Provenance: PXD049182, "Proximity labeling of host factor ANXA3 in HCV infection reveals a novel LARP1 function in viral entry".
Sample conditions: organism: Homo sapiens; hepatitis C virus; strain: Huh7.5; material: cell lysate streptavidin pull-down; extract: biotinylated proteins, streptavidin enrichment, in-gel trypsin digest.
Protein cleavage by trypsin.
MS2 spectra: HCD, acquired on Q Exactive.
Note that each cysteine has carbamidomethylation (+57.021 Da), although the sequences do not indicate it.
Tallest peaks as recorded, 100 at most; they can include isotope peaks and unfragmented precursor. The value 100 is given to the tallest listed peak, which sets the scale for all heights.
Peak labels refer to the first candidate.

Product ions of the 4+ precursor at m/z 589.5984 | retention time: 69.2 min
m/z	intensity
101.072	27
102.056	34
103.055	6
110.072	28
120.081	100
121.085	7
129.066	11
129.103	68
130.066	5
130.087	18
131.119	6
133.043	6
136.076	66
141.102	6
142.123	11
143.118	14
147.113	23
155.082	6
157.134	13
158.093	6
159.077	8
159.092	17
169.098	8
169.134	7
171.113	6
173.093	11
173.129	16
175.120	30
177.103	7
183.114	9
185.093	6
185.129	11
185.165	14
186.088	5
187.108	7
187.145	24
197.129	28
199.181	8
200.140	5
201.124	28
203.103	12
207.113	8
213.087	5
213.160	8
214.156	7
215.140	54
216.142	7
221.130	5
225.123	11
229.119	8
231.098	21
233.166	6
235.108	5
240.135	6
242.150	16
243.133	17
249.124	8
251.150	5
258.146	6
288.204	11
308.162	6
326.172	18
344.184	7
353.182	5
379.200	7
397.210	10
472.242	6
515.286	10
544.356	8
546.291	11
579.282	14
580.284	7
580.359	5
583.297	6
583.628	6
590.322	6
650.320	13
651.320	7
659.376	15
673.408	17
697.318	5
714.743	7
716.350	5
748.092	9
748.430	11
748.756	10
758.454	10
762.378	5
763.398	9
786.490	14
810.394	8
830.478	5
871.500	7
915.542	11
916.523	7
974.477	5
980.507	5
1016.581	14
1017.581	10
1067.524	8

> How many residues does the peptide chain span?
Number of residues: 20.

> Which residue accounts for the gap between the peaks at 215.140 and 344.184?
The gap amounts to 129.044; the matching residue is glutamate (E) at residue mass 129.043.

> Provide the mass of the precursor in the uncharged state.
(m/z − 1.00728) × 4 = 2354.364 Da.

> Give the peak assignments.
147.113 (y1 +K) | 544.356 (y4 +QLR) | 673.408 (y5 +E) | 786.490 (y6 +L) | 915.542 (y7 +E) | 1016.581 (y8 +T) | 748.092 (y19 3+) | 215.140 (b2 +IT) | 344.184 (b3 +E) | 129.103 (y1-H2O) | 130.087 (y1-NH3) | 200.140 (y3-NH3 2+) | 197.129 (b2-H2O) | 326.172 (b3-H2O) | 187.145 (a2) | 472.242 (internal TELQ) | 101.072 (imm Q) | 102.056 (imm E) | 216.142 (b2 iso1) | 748.430 (y19 3+ iso1) | 1017.581 (y8 iso1)

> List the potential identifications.
ITELQLKLESALTELEQLRK
Chance of being right: 0.90
Other candidates: none

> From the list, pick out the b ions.
b2 and b3.

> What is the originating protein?
Nucleoprotein TPR (TPR, P12270, Homo sapiens), residues 576 to 595.

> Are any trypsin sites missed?
missed=2; after K7 and R19.